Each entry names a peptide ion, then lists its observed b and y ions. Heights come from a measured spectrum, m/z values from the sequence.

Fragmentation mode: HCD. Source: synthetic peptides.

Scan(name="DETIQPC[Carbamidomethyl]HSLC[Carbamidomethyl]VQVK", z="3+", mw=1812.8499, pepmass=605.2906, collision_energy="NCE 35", msms=[
    (147.113, 70.02, "y1"),
    (245.077, 100.00, "b2"),
    (246.181, 30.00, "y2"),
    (346.124, 37.01, "b3"),
    (374.240, 10.00, "y3"),
    (473.308, 10.00, "y4"),
    (485.761, 22.00, "y8²⁺"),
    (565.776, 16.00, "y9²⁺"),
    (614.302, 83.98, "y10²⁺"),
    (633.339, 20.00, "y5"),
    (746.423, 15.00, "y6"),
    (833.455, 28.00, "y7"),
    (970.514, 21.00, "y8"),
    (1227.597, 27.00, "y10")
])

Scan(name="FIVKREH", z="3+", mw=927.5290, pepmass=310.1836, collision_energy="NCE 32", msms=[
    (156.077, 27.00, "y1"),
    (285.119, 6.00, "y2"),
    (285.161, 15.00, "y4²⁺"),
    (334.696, 31.01, "y5²⁺"),
    (391.238, 4.00, "y6²⁺"),
    (441.220, 28.00, "y3"),
    (569.315, 100.00, "y4"),
    (668.384, 50.98, "y5")
])

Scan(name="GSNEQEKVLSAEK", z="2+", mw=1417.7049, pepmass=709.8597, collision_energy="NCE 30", msms=[
    (145.061, 7.00, "b2"),
    (147.113, 30.00, "y1"),
    (276.155, 24.00, "y2"),
    (347.193, 31.01, "y3"),
    (434.225, 100.00, "y4"),
    (516.290, 1.00, "y9²⁺"),
    (547.309, 72.02, "y5"),
    (580.812, 4.00, "y10²⁺"),
    (637.833, 13.00, "y11²⁺"),
    (646.377, 62.99, "y6"),
    (681.349, 28.00, "y12²⁺"),
    (773.342, 15.00, "b7"),
    (774.472, 2.00, "y7"),
    (872.411, 18.01, "b8"),
    (903.515, 3.00, "y8"),
    (985.495, 17.00, "b9"),
    (1072.527, 6.00, "b10"),
    (1143.564, 5.00, "b11"),
    (1272.607, 4.00, "b12"),
    (1274.659, 5.00, "y11")
])

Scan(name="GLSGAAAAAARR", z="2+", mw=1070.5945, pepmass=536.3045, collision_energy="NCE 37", msms=[
    (171.113, 58.01, "b2"),
    (175.119, 83.01, "y1"),
    (258.145, 14.00, "b3"),
    (308.188, 11.00, "y6²⁺"),
    (315.166, 7.00, "b4"),
    (331.220, 3.00, "y2"),
    (343.706, 16.00, "y7²⁺"),
    (379.225, 13.00, "y8²⁺"),
    (386.203, 12.00, "b5"),
    (402.257, 7.00, "y3"),
    (407.736, 32.01, "y9²⁺"),
    (449.249, 1.00, "b11²⁺"),
    (451.252, 100.00, "y10²⁺"),
    (457.241, 8.00, "b6"),
    (473.294, 14.00, "y4"),
    (507.794, 18.01, "y11²⁺"),
    (544.331, 26.00, "y5"),
    (615.369, 32.01, "y6"),
    (686.406, 32.01, "y7"),
    (757.443, 9.00, "y8"),
    (814.464, 14.00, "y9"),
    (897.490, 16.00, "b11"),
    (901.496, 20.00, "y10")
])

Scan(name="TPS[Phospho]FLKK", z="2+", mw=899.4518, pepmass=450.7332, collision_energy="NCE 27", msms=[
    (147.113, 35.01, "y1"),
    (199.108, 50.00, "b2"),
    (275.208, 15.00, "y2"),
    (351.683, 8.00, "y5²⁺"),
    (366.106, 2.00, "b3"),
    (388.292, 6.00, "y3"),
    (400.209, 100.00, "y6²⁺"),
    (513.174, 5.00, "b4"),
    (535.360, 18.99, "y4"),
    (626.259, 8.00, "b5"),
    (754.354, 7.00, "b6"),
    (799.411, 5.00, "y6")
])

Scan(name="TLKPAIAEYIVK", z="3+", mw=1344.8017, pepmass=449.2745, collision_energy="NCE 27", msms=[
    (147.113, 22.00, "y1"),
    (215.139, 16.00, "b2"),
    (246.181, 30.00, "y2"),
    (256.166, 3.00, "b5²⁺"),
    (261.668, 2.00, "y4²⁺"),
    (312.708, 2.00, "b6²⁺"),
    (343.234, 3.00, "b3"),
    (348.226, 2.00, "b7²⁺"),
    (359.265, 14.00, "y3"),
    (361.708, 7.00, "y6²⁺"),
    (412.747, 3.00, "b8²⁺"),
    (418.250, 1.00, "y7²⁺"),
    (440.287, 1.00, "b4"),
    (502.295, 11.00, "y9²⁺"),
    (511.324, 79.00, "b5"),
    (522.329, 52.00, "y4"),
    (566.342, 35.01, "y10²⁺"),
    (622.884, 3.00, "y11²⁺"),
    (624.408, 37.99, "b6"),
    (651.371, 54.98, "y5"),
    (695.445, 10.00, "b7"),
    (722.408, 100.00, "y6"),
    (824.488, 7.00, "b8"),
    (835.492, 6.00, "y7"),
    (906.529, 3.00, "y8"),
    (987.551, 3.00, "b9"),
    (1003.582, 12.00, "y9")
])

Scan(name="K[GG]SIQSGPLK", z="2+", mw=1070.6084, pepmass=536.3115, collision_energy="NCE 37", msms=[
    (147.113, 34.01, "y1"),
    (260.197, 7.00, "y2"),
    (330.177, 7.00, "b2"),
    (357.250, 27.00, "y3"),
    (414.271, 32.01, "y4"),
    (443.261, 7.00, "b3"),
    (501.303, 58.01, "y5"),
    (571.320, 3.00, "b4"),
    (629.362, 32.01, "y6"),
    (715.373, 28.00, "b6"),
    (742.446, 62.01, "y7"),
    (829.478, 100.00, "y8")
])

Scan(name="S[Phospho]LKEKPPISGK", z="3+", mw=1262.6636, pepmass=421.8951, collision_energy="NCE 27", msms=[
    (147.113, 13.00, "y1"),
    (204.134, 8.00, "y2"),
    (251.155, 7.00, "y5²⁺"),
    (291.166, 41.99, "y3"),
    (299.682, 96.00, "y6²⁺"),
    (363.729, 6.00, "y7²⁺"),
    (404.250, 22.00, "y4"),
    (428.250, 24.00, "y8²⁺"),
    (492.298, 32.01, "y9²⁺"),
    (501.303, 100.00, "y5"),
    (538.227, 3.00, "b4"),
    (548.840, 4.00, "y10²⁺"),
    (598.356, 68.02, "y6"),
    (666.322, 5.00, "b5"),
    (726.451, 7.00, "y7"),
    (855.493, 6.00, "y8")
])

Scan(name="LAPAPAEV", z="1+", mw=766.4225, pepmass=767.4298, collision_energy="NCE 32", msms=[
    (185.128, 3.00, "b2"),
    (247.129, 10.00, "y2"),
    (282.181, 12.00, "b3"),
    (318.166, 5.00, "y3"),
    (353.218, 5.00, "b4"),
    (415.219, 100.00, "y4"),
    (450.271, 1.00, "b5"),
    (486.256, 8.00, "y5"),
    (521.308, 1.00, "b6"),
    (583.309, 33.01, "y6"),
    (650.351, 1.00, "b7"),
    (654.346, 3.00, "y7")
])

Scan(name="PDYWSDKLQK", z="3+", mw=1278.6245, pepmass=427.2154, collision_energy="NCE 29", msms=[
    (147.113, 73.00, "y1"),
    (213.087, 87.01, "b2"),
    (258.679, 5.00, "y4²⁺"),
    (275.171, 22.00, "y2"),
    (359.708, 11.00, "y6²⁺"),
    (376.150, 56.01, "b3"),
    (388.255, 41.99, "y3"),
    (452.748, 43.99, "y7²⁺"),
    (516.350, 27.00, "y4"),
    (534.280, 27.00, "y8²⁺"),
    (562.230, 6.00, "b4"),
    (591.793, 54.00, "y9²⁺"),
    (631.377, 33.01, "y5"),
    (649.262, 5.00, "b5"),
    (718.409, 100.00, "y6"),
    (764.289, 18.01, "b6"),
    (892.384, 5.00, "b7"),
    (904.489, 49.00, "y7")
])